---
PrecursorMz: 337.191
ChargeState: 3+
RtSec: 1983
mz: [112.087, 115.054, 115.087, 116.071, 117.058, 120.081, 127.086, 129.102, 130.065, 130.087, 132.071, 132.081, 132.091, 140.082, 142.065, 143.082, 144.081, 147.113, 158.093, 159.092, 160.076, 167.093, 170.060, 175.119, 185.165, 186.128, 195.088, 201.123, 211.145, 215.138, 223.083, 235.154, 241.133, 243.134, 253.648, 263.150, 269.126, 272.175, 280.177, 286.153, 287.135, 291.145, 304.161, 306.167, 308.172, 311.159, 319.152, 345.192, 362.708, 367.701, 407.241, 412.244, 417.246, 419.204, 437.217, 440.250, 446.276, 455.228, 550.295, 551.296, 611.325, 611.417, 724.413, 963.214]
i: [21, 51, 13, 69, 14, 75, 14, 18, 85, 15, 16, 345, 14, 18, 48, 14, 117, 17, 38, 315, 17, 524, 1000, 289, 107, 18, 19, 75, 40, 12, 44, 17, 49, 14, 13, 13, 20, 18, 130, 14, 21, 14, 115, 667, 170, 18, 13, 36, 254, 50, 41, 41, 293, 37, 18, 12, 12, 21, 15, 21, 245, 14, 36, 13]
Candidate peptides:
1. WVIH(cam)IER, 90%
Modifications: carbamidomethylation on H4; Formula: C47H72N14O11; Calculated mass: 1008.5505 Da; Matched intensity: 42%; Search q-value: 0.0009
Assigned peaks: 112.087 [imm(R-NH3)]; 158.093 [y1-NH3]; 159.092 [imm(W)]; 175.119 [y1]; 286.153 [b2]; 287.135 [y2-NH3]; 304.161 [y2]; 306.167 [y4²⁺]; 362.708 [y5²⁺]; 407.241 [int(VIH(cam))]; 412.244 [y6²⁺]; 417.246 [y3]; 419.204 [int(H(cam)IE-H2O)]; 437.217 [int(H(cam)IE)]; 550.295 [int(IH(cam)IE)]; 611.325 [y4]; 724.413 [y5]

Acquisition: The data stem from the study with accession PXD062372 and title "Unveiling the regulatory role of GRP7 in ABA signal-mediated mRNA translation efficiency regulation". The origin of the sample is Arabidopsis thaliana. Sample conditions: material: seedlings, 3 days old; strain: Col-0; genotype: pACTIN2::FLAG-eL18y transgenic; extract: anti-FLAG immunoprecipitate; method: in-gel digest, nanoLC-MS/MS Q Exactive. Digestion was done with trypsin. MS2 fragmentation method: HCD.